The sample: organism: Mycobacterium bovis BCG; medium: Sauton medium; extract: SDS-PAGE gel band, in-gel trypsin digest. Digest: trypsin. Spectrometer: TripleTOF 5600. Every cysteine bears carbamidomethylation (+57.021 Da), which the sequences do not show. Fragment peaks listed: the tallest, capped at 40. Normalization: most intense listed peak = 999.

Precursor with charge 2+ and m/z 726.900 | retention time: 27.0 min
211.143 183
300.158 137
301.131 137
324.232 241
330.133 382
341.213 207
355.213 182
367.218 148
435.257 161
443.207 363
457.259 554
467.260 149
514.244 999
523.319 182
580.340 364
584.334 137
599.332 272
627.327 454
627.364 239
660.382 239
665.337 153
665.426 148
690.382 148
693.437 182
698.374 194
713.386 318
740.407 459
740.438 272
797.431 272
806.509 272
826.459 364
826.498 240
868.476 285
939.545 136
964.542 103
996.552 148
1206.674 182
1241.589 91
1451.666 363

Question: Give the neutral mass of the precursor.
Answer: Result 1451.785 Da; calc: (m/z − 1.00728) × 2.

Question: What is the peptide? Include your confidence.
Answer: DDVLAILGAQPLID, firm, 99%

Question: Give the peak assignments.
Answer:
514.24  b5
457.26  y4
740.41  b7
627.33  b6
330.13  b3
826.46  y8
443.21  b4
713.39  y7
868.48  b9
599.33  a6
797.43  b8
211.14  internal PL
1206.67  b12
996.55  b10
939.55  y9